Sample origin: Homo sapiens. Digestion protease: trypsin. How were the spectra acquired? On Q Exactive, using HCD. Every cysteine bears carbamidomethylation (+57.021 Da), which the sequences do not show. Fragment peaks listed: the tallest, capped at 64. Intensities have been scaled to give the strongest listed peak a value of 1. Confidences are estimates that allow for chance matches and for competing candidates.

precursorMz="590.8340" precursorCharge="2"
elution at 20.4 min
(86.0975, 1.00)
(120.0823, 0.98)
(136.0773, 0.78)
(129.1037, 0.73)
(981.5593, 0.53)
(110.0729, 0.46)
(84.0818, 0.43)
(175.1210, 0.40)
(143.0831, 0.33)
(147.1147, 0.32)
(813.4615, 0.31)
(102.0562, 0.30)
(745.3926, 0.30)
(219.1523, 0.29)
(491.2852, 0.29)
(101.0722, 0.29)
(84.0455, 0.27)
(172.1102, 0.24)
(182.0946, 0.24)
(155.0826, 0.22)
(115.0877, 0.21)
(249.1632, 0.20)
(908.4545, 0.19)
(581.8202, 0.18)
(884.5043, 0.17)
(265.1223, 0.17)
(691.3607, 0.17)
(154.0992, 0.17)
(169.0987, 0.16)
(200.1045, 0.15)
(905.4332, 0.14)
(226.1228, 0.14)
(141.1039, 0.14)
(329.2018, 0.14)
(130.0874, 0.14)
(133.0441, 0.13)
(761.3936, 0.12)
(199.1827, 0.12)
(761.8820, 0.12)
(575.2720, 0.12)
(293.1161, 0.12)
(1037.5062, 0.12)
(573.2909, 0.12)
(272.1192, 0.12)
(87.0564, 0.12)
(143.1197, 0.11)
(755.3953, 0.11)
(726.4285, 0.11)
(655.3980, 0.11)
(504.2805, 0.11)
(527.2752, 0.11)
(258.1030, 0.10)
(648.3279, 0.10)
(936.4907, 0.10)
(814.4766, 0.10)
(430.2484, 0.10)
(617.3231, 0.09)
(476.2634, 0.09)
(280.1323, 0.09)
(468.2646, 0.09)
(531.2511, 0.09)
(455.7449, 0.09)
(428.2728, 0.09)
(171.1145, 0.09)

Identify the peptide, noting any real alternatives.
QAPASANLVGPR (near certain, 99%)

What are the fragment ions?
{"175.12": "y1", "329.20": "y3", "428.27": "y4", "655.40": "y6", "726.43": "y7", "813.46": "y8", "884.50": "y9", "981.56": "y10", "491.29": "y10(2+)", "200.10": "b2", "182.09": "b2-H2O", "280.13": "b3-NH3", "101.07": "a1", "172.11": "a2", "581.82": "precursor-H2O(2+)", "84.05": "Imm-Q-NH3", "86.10": "Imm-L/I", "87.06": "Imm-N"}

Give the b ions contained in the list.
b2.